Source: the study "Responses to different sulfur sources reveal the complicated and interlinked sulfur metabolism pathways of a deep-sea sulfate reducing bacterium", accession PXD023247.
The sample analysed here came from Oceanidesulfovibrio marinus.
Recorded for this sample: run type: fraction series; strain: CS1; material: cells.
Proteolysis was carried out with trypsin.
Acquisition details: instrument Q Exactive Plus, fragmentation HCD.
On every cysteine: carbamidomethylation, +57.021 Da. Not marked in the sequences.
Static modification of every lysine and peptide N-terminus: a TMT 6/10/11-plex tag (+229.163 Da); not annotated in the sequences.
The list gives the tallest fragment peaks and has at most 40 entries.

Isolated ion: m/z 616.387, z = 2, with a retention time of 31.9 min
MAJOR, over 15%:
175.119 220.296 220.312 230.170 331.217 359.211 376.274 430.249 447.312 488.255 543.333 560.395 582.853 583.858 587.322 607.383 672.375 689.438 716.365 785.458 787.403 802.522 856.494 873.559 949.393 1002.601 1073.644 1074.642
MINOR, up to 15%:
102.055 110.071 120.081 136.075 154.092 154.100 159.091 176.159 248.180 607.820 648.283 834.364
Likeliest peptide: EAIELAK (almost certain)
Modifications: only the fixed ones
Formula: C50[13C]8H100N10[15N]2O16
Protein match: 4-hydroxy-tetrahydrodipicolinate synthase (dapA, A0A6P1ZDE2)
Protein positions: 84-90
Species: Oceanidesulfovibrio marinus
Identified fragments: y1 at 376.27, y2 at 447.31, y3 at 560.40, y4 at 689.44, y5 at 802.52, y6 at 873.56, b1 at 359.21, b2 at 430.25, b3 at 543.33, b4 at 672.38, b5 at 785.46, b6 at 856.49, a1 at 331.22, p-H2O^2+ at 607.38, E immonium at 102.06, cleaved tag at 230.17